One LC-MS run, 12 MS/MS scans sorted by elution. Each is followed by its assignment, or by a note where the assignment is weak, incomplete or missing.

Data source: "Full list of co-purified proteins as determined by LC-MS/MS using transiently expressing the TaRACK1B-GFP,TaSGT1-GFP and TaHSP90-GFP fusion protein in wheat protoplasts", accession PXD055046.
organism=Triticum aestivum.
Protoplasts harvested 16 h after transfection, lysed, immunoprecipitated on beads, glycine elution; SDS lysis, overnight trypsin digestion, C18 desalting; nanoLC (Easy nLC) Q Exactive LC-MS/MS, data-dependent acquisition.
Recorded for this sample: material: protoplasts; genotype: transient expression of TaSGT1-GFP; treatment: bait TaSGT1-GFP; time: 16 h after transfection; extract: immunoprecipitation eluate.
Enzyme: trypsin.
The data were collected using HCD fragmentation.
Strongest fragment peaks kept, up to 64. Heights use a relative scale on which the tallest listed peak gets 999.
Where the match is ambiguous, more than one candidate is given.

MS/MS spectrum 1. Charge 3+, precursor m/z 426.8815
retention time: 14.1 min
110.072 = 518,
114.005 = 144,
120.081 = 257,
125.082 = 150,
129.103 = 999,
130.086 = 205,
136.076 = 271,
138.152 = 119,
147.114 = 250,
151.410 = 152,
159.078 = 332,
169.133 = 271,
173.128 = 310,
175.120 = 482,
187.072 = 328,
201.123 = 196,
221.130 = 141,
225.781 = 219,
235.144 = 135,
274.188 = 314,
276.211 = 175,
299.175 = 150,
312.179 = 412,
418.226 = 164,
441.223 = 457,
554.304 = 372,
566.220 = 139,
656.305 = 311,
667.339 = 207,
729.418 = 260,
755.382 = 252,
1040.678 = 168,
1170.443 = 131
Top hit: not identified

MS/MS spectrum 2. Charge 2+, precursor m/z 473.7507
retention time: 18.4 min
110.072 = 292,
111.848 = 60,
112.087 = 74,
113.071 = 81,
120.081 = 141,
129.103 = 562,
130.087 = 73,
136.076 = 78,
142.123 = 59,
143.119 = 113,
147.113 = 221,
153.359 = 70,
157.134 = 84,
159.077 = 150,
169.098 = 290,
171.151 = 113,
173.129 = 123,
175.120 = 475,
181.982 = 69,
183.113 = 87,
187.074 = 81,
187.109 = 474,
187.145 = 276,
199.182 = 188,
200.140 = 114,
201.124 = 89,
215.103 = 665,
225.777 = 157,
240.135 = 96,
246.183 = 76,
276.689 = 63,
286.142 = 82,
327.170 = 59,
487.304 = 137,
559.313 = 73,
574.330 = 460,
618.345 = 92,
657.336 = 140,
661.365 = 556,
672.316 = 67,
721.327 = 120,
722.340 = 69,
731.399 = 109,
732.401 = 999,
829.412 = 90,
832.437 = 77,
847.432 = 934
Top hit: VDASSQLAR
Certainty: 0.95
Molecular formula: C38H67N13O15; Backbone bonds with an ion: 6 of 8
Fragment matches:
mz,ion
112.09,imm(R-NH3)
159.08,AS internal
175.12,y1
187.07,DA internal
187.11,a2
215.10,b2
286.14,b3
487.30,y4
574.33,y5
661.37,y6
732.40,y7
829.41,y8-H2O
847.43,y8

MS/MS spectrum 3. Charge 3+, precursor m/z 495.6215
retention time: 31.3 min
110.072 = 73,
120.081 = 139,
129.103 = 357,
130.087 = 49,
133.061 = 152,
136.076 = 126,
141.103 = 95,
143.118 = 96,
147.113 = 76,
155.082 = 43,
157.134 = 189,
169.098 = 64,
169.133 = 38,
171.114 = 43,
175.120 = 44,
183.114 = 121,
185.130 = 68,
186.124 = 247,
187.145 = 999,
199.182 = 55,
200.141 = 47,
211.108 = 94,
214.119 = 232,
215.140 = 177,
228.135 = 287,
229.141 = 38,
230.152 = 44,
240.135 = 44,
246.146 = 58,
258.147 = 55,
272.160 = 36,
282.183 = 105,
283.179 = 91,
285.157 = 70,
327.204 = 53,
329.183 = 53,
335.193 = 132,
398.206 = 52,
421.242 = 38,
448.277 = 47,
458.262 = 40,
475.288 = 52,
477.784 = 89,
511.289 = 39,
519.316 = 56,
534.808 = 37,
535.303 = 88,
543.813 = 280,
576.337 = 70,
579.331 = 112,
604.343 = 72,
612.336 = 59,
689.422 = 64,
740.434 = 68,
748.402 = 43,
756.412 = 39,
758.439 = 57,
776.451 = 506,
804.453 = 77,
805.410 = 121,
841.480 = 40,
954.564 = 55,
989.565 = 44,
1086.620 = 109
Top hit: unassigned

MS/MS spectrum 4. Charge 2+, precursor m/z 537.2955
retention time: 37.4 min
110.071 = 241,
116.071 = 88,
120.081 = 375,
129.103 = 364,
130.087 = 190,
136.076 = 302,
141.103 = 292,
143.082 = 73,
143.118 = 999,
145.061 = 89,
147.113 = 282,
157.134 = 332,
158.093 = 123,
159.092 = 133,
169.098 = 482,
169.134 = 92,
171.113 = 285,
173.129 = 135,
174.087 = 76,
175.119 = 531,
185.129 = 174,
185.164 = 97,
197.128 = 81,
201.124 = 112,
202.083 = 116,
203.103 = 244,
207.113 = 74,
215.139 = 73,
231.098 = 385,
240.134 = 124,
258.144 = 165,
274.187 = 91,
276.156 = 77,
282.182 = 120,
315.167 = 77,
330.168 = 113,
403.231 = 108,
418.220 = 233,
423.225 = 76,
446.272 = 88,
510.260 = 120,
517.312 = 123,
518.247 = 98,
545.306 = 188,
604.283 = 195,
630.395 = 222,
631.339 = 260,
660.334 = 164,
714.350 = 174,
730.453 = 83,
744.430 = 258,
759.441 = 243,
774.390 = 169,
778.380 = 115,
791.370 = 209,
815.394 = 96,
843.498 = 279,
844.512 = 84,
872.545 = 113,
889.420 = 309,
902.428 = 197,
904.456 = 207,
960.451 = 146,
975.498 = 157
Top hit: NSLELALASR
Certainty: 0.75
Fragment matches:
mz,ion
158.09,y1-NH3
174.09,a2
175.12,y1
202.08,b2
315.17,b3
446.27,y4
517.31,y5
630.40,y6
759.44,y7

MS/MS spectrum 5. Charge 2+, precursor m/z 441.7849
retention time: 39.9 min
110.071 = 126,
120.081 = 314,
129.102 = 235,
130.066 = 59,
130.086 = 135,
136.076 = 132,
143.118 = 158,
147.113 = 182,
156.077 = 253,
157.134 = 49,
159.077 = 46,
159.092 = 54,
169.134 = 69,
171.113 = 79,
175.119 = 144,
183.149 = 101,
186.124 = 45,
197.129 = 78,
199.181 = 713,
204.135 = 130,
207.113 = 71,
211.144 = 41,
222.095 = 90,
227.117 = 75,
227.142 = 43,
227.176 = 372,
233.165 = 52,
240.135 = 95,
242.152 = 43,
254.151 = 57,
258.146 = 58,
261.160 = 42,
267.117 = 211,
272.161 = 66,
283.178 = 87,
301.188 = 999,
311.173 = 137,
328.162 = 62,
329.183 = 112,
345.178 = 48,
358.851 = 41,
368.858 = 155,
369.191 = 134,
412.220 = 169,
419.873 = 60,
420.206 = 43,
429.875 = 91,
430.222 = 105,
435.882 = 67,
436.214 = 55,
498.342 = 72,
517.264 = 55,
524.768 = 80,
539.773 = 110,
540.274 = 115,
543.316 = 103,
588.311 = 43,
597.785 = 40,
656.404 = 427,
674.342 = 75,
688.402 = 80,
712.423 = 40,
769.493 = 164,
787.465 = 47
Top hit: ILLLEPGK
Certainty: 0.99
Molecular formula: C42H75N9O11; Backbone bonds with an ion: 5 of 7
Fragment matches:
mz,ion
129.10,y1-H2O
130.09,y1-NH3
147.11,y1
186.12,y2-H2O
199.18,a2
204.14,y2
227.18,b2
272.16,y5 2+
283.18,y3-H2O
301.19,y3
412.22,y4-H2O
543.32,y5
656.40,y6

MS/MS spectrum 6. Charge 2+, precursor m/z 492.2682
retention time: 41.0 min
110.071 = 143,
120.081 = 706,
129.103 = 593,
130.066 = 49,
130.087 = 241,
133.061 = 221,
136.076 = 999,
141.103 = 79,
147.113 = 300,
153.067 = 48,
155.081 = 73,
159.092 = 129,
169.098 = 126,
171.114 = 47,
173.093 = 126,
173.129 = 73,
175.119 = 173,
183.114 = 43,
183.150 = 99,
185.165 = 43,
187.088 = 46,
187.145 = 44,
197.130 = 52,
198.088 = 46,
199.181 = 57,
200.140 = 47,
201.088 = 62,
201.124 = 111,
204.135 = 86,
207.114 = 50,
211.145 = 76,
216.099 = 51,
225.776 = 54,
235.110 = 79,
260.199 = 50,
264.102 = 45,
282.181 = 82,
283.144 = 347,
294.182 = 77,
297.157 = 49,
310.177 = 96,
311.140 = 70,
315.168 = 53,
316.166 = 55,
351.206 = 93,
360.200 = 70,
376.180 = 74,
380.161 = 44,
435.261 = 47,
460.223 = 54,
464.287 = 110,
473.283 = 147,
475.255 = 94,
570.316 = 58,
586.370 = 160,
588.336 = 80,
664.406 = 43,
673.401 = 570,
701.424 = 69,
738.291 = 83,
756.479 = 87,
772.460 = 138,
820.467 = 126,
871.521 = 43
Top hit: YFSLLANR
Certainty: 0.95
Molecular formula: C46H70N12O12; Backbone bonds with an ion: 6 of 7
Fragment matches:
mz,ion
120.08,imm(F)
136.08,imm(Y)
173.13,SL-CO internal
175.12,y1
183.11,SL-H2O internal
201.12,SL internal
207.11,FS-CO internal
235.11,FS internal
283.14,a2
311.14,b2
360.20,y3
380.16,b3-H2O
473.28,y4
586.37,y5
673.40,y6
820.47,y7

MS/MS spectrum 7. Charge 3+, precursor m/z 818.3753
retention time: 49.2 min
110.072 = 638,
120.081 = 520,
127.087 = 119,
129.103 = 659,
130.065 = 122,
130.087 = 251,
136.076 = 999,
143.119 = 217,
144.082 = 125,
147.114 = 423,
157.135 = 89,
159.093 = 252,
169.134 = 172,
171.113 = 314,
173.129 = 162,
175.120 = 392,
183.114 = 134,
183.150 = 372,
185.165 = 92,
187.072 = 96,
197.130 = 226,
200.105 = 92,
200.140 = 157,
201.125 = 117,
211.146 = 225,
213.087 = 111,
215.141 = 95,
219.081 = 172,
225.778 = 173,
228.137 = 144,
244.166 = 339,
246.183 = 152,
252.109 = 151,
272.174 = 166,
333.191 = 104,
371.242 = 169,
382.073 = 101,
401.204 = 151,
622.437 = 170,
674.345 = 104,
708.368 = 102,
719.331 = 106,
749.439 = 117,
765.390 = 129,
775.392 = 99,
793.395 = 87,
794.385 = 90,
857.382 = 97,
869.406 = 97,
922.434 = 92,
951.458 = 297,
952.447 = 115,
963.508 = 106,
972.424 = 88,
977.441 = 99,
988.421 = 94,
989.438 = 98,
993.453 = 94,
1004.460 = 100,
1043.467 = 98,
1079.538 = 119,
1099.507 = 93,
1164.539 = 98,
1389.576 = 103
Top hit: not identified

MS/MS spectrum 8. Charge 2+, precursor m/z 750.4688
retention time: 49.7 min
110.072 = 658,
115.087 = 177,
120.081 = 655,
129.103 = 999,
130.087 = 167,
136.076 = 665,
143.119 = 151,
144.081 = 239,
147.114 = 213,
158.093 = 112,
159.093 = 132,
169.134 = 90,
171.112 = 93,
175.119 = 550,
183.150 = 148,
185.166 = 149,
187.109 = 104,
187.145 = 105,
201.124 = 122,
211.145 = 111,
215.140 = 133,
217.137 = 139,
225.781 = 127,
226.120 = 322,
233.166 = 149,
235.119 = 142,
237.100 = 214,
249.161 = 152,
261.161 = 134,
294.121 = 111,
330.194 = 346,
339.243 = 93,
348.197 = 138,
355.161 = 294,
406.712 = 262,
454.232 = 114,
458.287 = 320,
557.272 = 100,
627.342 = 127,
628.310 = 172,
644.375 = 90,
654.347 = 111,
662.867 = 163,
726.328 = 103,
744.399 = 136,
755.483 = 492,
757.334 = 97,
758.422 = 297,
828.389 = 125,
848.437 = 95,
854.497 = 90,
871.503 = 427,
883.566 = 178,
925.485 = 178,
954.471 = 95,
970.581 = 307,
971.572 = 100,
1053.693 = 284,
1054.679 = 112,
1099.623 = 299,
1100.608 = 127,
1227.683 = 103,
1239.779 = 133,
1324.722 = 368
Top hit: LFSVGIKPVILTGR
Certainty: 0.80
Fragment matches:
mz,ion
120.08,imm(F)
158.09,y1-NH3
175.12,y1
233.17,a2
261.16,b2
339.24,IKP internal
348.20,b3
755.48,y7
883.57,y8
1053.69,y10
1054.68,b10
1239.78,y12

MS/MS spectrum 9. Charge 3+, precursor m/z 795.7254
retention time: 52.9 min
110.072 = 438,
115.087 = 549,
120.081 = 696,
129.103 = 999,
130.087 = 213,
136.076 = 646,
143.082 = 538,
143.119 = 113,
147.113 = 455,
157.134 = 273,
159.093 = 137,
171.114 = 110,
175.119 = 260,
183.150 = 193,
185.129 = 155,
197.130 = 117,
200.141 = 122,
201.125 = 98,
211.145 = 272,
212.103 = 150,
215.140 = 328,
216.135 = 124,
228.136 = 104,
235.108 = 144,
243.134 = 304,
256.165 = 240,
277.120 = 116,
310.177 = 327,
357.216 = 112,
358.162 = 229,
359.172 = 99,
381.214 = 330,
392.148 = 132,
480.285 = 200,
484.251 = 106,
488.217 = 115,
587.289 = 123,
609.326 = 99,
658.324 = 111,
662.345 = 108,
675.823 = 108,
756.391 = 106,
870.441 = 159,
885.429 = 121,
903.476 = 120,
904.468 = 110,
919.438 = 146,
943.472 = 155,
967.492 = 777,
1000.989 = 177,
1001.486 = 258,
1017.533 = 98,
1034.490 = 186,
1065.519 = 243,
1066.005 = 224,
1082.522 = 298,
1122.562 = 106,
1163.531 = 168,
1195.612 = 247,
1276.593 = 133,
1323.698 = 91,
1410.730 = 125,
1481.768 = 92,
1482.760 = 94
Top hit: no reliable match

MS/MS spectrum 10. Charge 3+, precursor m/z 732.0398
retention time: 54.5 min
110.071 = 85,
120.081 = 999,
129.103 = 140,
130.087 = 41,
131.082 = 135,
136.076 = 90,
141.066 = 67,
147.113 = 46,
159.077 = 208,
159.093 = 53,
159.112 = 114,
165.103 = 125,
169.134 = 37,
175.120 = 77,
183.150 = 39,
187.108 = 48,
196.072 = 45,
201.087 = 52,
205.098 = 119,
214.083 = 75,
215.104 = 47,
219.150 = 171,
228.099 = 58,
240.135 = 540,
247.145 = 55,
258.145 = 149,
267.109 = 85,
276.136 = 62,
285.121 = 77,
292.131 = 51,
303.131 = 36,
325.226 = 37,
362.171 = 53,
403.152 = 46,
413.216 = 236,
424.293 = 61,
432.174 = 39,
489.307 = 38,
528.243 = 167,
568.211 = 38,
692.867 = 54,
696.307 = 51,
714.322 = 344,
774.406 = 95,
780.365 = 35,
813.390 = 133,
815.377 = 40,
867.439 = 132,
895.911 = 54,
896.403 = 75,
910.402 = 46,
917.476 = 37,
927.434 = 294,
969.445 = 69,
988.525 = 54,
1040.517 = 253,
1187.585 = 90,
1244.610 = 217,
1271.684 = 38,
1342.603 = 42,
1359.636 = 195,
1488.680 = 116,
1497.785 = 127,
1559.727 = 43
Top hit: VDFVWYYEDVLTHRPVR
Certainty: 0.90
Molecular formula: C104H148N26O27; Backbone bonds with an ion: 7 of 16
Fragment matches:
mz,ion
110.07,imm(H)
120.08,imm(F)
136.08,imm(Y)
159.09,imm(W)
175.12,y1
187.11,a2
215.10,b2
362.17,b3
489.31,y8 2+
692.87,y11 2+
774.41,y12 2+
867.44,y13 2+

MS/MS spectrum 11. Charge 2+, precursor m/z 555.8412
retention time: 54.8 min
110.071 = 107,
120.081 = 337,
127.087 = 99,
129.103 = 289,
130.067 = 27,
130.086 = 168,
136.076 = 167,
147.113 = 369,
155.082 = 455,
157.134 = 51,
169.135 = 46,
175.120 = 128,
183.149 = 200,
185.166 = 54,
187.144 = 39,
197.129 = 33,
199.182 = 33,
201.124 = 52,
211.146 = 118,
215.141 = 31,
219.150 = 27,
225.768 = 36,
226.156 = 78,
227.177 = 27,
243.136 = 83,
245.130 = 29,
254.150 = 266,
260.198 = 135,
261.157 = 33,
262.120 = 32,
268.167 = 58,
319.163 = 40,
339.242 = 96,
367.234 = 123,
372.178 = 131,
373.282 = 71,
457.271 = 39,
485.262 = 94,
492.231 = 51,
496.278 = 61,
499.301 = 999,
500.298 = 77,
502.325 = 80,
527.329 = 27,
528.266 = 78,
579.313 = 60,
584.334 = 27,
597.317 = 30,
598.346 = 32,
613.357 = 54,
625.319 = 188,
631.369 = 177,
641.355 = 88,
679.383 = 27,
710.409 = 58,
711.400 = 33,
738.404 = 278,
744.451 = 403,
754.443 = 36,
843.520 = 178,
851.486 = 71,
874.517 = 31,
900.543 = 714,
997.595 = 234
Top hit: IPGVIEELIK
Certainty: 0.99
Molecular formula: C52H91N11O15; Backbone bonds with an ion: 9 of 9
Fragment matches:
mz,ion
127.09,PG-CO internal
129.10,y1-H2O
130.09,y1-NH3
147.11,y1
155.08,PG internal
183.15,a2
199.18,LI-CO internal
211.15,b2
215.14,IE-CO internal
227.18,LI internal
243.14,IE internal
254.15,PGV internal
260.20,y2
268.17,b3
339.24,a4
367.23,b4
372.18,IEE internal
373.28,y3
485.26,IEEL internal
496.28,PGVIE internal
499.30,y9 2+
502.33,y4
613.36,y5-H2O
625.32,PGVIEE internal
631.37,y5
710.41,a7
738.40,b7
744.45,y6
843.52,y7
851.49,b8
900.54,y8
997.60,y9

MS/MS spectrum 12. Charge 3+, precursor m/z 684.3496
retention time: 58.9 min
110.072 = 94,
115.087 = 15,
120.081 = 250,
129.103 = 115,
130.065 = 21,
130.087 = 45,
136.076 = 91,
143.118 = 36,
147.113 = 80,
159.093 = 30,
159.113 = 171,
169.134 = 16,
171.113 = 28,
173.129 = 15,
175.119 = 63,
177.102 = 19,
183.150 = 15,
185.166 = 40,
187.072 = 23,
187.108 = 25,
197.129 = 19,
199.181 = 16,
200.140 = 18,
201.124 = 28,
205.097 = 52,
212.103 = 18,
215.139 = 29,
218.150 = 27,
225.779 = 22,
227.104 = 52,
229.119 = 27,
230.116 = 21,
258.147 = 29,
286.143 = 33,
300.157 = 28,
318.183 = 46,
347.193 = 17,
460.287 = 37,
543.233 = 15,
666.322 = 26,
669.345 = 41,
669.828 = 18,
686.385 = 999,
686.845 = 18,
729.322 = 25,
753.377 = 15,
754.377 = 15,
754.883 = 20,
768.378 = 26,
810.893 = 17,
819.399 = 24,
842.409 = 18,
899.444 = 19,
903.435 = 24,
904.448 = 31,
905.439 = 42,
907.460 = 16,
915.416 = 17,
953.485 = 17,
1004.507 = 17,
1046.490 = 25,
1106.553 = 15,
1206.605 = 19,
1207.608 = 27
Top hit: unassigned